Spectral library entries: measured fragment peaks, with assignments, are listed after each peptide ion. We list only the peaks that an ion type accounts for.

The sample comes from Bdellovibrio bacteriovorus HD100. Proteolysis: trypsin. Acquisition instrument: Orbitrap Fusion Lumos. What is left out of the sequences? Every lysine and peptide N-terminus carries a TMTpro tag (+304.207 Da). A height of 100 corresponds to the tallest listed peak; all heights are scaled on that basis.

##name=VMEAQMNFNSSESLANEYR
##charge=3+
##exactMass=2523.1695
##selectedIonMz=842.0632
#m/z	Intensität (%)	Zuordnung
175.119	21	y1
305.214	32	tag ion
338.181	30	y2
404.282	36	b1
535.318	40	b2
564.240	9	y4-NH3
581.265	22	y4
636.372	13	a3
652.303	23	y5
664.365	100	b3
735.401	34	b4
765.386	16	y6
852.418	24	y7
863.461	73	b5
981.462	13	y8
1068.493	22	y9
1155.524	25	y10
1252.550	13	y11-NH3
1269.572	27	y11
Assignment confidence: 99%